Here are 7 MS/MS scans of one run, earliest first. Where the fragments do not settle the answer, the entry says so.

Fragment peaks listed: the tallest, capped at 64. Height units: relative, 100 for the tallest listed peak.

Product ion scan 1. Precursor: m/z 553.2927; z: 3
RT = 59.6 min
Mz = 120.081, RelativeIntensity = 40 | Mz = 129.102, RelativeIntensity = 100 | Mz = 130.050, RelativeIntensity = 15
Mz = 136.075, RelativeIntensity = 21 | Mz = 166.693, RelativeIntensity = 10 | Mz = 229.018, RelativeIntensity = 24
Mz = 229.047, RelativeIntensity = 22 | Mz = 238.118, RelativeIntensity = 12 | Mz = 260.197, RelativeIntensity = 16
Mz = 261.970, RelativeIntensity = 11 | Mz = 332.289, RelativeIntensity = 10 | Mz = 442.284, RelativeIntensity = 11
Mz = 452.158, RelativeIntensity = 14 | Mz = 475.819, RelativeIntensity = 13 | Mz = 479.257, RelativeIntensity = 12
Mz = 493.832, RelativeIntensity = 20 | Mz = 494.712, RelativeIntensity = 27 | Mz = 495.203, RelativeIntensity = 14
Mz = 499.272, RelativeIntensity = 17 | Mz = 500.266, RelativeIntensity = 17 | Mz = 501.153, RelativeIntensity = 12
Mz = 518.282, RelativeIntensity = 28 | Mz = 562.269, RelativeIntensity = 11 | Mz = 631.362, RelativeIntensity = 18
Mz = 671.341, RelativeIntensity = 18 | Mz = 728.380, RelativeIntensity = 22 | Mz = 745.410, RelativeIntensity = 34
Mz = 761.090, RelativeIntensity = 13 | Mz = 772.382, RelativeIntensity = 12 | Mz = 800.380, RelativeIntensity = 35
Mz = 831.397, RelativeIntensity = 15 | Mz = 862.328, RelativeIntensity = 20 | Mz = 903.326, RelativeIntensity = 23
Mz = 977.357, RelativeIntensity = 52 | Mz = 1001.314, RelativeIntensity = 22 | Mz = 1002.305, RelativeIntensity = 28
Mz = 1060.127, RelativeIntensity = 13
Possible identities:
  KQLEN[+0.9840]GEINIEELK 75%
  KQ[+0.9840]LENGEINIEELK 15%
Fragment ions, taking the likeliest candidate: b2-H2O²⁺ 120.081; y1-H2O 129.102; y2 260.197; y4-H2O 500.266; y4 518.282; y5 631.362; b6 671.341; y6-NH3 728.380; y6 745.410; a7 772.382; b7 800.380

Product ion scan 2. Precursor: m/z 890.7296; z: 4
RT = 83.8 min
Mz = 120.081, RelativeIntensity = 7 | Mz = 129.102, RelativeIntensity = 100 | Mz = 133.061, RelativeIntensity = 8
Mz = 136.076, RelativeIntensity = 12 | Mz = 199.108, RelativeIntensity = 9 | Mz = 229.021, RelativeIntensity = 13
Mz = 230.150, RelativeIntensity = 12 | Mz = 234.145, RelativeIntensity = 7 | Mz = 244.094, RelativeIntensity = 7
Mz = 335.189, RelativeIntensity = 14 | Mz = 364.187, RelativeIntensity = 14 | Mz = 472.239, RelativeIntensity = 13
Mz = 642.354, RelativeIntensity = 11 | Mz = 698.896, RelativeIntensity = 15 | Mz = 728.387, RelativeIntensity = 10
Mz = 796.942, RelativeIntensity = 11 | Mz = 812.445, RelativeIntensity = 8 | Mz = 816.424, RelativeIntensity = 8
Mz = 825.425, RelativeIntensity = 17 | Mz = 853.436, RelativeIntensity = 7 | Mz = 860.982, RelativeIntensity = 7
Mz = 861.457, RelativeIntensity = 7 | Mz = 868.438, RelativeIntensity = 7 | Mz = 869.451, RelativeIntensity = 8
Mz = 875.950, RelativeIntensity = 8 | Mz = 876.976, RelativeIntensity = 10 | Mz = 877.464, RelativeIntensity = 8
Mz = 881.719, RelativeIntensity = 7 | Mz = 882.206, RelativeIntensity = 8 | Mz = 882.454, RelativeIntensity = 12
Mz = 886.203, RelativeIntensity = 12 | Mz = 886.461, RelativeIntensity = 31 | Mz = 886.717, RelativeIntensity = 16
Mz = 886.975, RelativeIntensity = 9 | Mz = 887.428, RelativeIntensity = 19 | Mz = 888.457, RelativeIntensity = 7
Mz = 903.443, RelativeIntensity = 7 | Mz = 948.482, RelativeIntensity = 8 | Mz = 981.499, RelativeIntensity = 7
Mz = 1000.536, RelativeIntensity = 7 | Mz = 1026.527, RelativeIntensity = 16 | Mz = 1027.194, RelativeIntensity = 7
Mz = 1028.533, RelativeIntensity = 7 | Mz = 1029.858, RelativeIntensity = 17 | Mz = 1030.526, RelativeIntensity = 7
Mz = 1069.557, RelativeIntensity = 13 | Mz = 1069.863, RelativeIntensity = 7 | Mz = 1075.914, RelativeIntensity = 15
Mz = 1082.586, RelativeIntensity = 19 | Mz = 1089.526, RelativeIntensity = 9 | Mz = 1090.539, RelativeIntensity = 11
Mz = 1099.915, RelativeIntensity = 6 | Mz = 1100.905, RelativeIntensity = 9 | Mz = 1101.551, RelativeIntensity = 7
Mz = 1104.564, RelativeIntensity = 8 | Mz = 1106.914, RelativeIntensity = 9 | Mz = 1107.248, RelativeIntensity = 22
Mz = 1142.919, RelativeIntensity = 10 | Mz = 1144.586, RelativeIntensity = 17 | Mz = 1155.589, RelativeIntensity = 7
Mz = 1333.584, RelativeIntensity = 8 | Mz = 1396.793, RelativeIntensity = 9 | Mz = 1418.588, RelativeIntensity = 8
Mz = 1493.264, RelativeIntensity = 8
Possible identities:
  KLLEGEENRITIPVQTFSNLQIRETSLDTKS 90%
Fragment ions: F immonium 120.081; y2 234.145; y3 335.189; b11²⁺ 642.354; b12²⁺ 698.896; b14²⁺ 796.942; b15²⁺ 860.982; prec-NH3⁴⁺ 886.461; prec-NH3⁴⁺+i 886.717; prec-NH3⁴⁺+2i 886.975; b9 1069.557; b28³⁺ 1075.914; y19²⁺ 1082.586; y29³⁺ 1106.914; y29³⁺+i 1107.248; y30³⁺ 1144.586; b12 1396.793

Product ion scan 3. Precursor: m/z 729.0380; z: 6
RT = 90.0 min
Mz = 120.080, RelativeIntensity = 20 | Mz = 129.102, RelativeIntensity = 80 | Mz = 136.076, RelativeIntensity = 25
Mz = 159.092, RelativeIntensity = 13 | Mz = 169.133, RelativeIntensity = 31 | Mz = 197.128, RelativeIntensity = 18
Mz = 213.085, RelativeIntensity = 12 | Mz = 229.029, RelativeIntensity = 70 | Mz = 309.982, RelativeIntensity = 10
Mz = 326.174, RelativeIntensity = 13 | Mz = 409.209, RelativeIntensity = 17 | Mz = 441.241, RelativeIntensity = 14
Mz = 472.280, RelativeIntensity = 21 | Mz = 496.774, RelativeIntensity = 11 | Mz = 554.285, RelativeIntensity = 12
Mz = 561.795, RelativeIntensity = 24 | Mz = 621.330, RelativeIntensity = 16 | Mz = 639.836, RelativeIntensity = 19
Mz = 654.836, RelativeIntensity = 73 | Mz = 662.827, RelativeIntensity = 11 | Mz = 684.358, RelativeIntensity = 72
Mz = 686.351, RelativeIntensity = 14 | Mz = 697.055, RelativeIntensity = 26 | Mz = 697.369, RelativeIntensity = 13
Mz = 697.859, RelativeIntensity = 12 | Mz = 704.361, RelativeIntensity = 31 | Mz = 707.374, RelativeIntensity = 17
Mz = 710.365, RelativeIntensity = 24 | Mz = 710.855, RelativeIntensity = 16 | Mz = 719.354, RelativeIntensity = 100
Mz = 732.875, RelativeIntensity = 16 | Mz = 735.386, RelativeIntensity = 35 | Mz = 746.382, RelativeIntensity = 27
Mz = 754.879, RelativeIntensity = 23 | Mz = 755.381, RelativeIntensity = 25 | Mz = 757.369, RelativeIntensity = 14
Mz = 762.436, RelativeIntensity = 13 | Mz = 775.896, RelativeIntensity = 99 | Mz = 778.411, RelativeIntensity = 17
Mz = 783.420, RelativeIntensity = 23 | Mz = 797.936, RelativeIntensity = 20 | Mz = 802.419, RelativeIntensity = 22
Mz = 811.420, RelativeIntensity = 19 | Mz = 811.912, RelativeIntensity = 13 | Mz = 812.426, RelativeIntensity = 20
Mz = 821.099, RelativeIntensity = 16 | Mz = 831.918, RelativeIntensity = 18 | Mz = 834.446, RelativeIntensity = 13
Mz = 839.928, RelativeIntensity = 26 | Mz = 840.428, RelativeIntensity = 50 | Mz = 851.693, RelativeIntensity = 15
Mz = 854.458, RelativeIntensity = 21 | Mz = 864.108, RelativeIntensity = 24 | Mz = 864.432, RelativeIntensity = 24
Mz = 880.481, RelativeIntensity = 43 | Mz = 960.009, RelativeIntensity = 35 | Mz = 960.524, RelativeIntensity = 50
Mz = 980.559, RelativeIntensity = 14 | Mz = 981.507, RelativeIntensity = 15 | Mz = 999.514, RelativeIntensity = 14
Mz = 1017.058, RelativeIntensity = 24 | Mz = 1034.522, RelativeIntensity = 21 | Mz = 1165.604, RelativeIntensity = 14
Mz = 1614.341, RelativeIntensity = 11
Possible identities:
  KC[+57.0215]IIKHPN[+0.9840]GTQETILLNHTFNETQIEWFRAGSALNRM 80%
Fragment ions: F immonium 120.080; W immonium 159.092; b8²⁺ 496.774; y10²⁺ 561.795; b11²⁺ 639.836; y11²⁺ 654.836; b12²⁺ 704.361; y12²⁺ 719.354; b13²⁺ 754.879; b13²⁺+i 755.381; b6-H2O 762.436; y13²⁺ 775.896; b14-H2O²⁺ 802.419; b14²⁺ 811.420; b21³⁺ 821.099; y14²⁺ 839.928; y14²⁺+i 840.428; b22³⁺ 864.108; b20-NH3²⁺ 1165.604

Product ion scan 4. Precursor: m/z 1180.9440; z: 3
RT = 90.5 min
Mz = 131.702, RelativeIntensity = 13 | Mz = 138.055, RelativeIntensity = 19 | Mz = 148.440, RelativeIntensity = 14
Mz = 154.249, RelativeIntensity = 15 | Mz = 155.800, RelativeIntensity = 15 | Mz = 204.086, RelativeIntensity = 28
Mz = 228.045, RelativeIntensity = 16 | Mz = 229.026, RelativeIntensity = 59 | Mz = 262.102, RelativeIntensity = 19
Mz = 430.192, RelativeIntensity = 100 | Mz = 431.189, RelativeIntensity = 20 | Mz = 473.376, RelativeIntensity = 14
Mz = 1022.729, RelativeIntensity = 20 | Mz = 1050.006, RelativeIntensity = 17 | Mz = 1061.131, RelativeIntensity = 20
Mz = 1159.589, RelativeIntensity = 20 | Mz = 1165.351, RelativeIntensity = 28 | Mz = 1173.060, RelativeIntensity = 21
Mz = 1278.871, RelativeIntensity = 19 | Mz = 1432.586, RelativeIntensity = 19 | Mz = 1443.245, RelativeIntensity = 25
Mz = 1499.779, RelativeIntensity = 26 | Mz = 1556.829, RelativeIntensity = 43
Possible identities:
  KVPPPRSPQAQEAPVNIDEGLTGC[+57.0215]TIQLLPAQD as its M+1 isotope 25%
  KVPPPRSPQAQEAPVN[+0.9840]IDEGLTGC[+57.0215]TIQLLPAQD 15%
Fragment ions, taking the likeliest candidate: y2 262.102; y4 430.192

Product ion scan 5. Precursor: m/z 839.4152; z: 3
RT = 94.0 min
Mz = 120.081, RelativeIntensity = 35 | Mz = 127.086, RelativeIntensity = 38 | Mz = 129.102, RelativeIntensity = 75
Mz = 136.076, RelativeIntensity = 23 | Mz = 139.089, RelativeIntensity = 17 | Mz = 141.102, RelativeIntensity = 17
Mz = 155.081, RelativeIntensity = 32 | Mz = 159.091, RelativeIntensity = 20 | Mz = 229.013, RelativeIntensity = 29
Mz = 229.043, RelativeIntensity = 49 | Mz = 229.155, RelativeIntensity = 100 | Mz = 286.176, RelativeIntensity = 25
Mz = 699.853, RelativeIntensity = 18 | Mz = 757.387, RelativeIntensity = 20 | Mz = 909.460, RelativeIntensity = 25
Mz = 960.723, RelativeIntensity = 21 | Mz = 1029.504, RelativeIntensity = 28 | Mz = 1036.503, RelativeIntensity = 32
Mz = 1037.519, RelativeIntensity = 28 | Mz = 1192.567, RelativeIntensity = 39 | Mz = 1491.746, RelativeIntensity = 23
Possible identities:
  KHLGQTSNYYWIDPDGSGPLGPL as its M+1 isotope 90%
Fragment ions: int(GP-CO) 127.086; Y immonium 136.076; int(GP) 155.081; W immonium 159.091; y2 229.155; y3 286.176; y10 909.460; b9 1029.504; b10 1192.567; b12 1491.746

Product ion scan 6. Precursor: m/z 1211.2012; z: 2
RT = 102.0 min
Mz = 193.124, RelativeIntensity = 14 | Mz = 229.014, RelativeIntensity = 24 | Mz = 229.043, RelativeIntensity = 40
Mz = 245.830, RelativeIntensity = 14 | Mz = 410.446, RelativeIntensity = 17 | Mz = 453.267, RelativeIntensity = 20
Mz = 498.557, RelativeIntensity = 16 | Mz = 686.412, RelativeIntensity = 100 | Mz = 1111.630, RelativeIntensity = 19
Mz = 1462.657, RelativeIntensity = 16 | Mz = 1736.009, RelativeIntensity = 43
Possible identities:
  KIIEGGAAQKDGRLQIGDRLLAV 55%
  AKAKSRSSRAGLQFPVGRVHRL 15%
Fragment ions, taking the likeliest candidate: y6 686.412; b11 1111.630; b17 1736.009

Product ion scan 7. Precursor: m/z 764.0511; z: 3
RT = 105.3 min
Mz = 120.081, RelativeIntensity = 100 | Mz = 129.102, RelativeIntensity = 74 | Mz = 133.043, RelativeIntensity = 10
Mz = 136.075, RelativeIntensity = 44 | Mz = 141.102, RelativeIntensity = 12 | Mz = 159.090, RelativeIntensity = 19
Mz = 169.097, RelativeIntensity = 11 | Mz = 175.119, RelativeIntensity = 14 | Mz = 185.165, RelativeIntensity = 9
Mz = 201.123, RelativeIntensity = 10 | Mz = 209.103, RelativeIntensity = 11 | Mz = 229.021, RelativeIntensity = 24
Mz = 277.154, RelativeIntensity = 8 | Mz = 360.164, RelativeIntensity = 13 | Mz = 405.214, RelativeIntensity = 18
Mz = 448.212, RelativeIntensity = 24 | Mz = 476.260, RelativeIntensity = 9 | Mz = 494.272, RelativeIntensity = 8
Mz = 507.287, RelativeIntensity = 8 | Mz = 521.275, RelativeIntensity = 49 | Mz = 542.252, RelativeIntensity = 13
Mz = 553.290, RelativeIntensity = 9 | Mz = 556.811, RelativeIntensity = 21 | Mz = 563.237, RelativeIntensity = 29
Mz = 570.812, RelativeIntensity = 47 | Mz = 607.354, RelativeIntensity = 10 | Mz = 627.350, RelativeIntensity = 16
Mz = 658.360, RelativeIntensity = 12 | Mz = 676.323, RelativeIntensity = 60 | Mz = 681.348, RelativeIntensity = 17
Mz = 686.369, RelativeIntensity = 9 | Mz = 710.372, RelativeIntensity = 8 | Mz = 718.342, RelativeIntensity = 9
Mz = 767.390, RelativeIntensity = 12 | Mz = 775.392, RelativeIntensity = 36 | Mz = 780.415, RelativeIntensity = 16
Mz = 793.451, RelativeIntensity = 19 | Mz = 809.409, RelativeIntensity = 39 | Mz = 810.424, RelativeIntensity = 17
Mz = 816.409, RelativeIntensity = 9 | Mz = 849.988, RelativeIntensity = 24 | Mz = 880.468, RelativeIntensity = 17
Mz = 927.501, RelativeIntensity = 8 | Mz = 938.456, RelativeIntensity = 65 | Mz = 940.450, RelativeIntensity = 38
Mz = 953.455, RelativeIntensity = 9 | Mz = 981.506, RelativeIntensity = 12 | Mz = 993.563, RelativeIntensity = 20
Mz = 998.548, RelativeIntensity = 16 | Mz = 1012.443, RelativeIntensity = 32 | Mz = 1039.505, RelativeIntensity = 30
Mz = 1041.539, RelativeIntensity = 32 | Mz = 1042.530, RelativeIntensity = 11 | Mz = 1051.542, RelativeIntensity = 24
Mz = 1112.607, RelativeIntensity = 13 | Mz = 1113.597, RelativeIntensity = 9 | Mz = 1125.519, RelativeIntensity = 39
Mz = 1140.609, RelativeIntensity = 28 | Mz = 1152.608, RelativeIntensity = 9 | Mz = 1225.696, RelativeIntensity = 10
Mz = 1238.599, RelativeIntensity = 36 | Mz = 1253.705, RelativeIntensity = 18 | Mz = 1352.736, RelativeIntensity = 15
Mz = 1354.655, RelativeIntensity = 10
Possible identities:
  KNYFENTDILIYVIDSADR as its M+1 isotope 99%
Fragment ions: F immonium 120.081; Y immonium 136.075; y1 175.119; y4 448.212; y5 563.237; y6 676.323; y7 775.392; y8 938.456; b8 1012.443; y9 1051.542; b9 1125.519; b10 1238.599

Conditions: The sample was taken from Homo sapiens. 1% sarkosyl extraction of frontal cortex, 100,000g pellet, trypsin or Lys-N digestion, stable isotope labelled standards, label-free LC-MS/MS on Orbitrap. Recorded for this sample: material: frontal cortex; clinical group: Alzheimer's disease. For digestion, Lys-N was used. MS2 spectra: HCD, acquired on Orbitrap Eclipse.